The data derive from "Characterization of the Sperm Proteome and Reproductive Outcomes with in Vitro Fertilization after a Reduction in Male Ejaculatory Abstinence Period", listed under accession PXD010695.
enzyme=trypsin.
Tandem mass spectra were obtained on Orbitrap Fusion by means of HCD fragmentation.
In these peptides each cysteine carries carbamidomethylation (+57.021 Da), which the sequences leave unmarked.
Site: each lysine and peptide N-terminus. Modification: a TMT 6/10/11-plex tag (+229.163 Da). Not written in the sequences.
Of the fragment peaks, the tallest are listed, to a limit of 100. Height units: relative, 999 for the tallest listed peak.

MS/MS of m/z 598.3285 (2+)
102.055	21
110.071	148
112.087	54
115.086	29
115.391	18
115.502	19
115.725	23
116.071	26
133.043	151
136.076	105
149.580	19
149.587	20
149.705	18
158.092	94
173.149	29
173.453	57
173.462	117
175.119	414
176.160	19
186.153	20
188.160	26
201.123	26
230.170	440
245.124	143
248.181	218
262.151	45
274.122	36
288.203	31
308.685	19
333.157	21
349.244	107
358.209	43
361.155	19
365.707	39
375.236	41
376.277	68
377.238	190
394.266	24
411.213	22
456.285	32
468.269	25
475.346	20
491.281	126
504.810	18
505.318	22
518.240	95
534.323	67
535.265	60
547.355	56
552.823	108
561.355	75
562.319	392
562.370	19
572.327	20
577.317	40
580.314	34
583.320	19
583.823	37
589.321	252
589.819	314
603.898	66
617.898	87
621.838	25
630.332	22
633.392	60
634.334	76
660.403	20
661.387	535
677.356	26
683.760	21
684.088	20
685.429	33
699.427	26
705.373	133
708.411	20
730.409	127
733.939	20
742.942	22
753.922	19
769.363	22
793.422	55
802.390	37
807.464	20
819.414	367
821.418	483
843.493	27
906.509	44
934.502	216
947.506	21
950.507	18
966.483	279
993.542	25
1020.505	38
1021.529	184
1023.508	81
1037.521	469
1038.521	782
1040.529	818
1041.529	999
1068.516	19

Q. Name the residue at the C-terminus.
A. R, that is, arginine.

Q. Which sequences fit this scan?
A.
  FNAVCLSR [almost certain]

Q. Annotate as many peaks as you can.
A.
- 175.119: y1
- 262.151: y2
- 375.236: y3
- 535.265: y4
- 634.334: y5
- 705.373: y6
- 819.414: y7
- 377.238: b1
- 491.281: b2
- 562.319: b3
- 661.387: b4
- 821.418: b5
- 934.502: b6
- 1021.529: b7
- 158.092: y1-NH3
- 245.124: y2-NH3
- 358.209: y3-NH3
- 518.240: y4-NH3
- 802.390: y7-NH3
- 349.244: a1
- 534.323: a3
- 633.392: a4
- 793.422: a5
- 906.509: a6
- 993.542: a7
- 589.321: precursor-H2O++
- 589.819: precursor-NH3++
- 361.155: internal CLS
- 112.087: imm(R-NH3)
- 133.043: imm(C(cam))
- 230.170: intact tag